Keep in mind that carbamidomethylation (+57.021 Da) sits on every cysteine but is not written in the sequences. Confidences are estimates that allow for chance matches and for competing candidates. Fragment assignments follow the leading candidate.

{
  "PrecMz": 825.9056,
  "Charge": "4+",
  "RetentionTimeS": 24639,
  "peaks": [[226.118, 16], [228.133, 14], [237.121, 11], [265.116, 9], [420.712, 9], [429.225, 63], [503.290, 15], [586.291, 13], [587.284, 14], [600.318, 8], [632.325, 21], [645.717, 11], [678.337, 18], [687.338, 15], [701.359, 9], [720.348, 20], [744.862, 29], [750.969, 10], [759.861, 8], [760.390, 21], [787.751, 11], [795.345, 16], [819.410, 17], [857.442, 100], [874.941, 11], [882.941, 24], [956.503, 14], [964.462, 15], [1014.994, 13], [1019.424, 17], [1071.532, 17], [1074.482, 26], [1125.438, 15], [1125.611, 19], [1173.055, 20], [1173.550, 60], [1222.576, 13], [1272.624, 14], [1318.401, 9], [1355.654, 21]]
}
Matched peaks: 226.118 internal PQ, 228.133 internal NL, 237.121 internal TY-CO, 265.116 internal TY, 420.712 y7-NH3 2+, 429.225 y7 2+, 503.290 y4, 586.291 b5, 587.284 b10 2+, 600.318 y10 2+, 632.325 y5, 678.337 b12-H2O 2+, 687.338 b12 2+, 701.359 y12 2+, 744.862 y13 2+, 759.861 b13-H2O 2+, 760.390 y6, 857.442 y7, 882.941 y15 2+, 956.503 y8, 964.462 y16 2+, 1014.994 y17 2+, 1071.532 y9, 1074.482 b9, 1173.055 b20 2+, 1173.550 b10, 1222.576 b21 2+, 1272.624 b11, 1355.654 b12-H2O
Assignment: SFITHPEFDVVTYLYSSDKDVPQETNLR
Reliability: 0.99
Chemical formula: C149H222N36O49
Monoisotopic mass: 3299.5986 Da
Mass error: -1.6 ppm
Explained intensity: 80%
From protein: Thioredoxin domain-containing protein (TRIADDRAFT_60230, B3S7N1)
Residues: 347-374
Residues the ladder does not order: S1-H5, P6-D9, L14-Y15, S17-D18, T25-R28

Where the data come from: This sample is of Trichoplax sp. H2 origin. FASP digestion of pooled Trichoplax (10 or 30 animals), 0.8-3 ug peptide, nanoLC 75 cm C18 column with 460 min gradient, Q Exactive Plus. Sample details: material: whole animals. Digest: trypsin. The fragmentation method was HCD.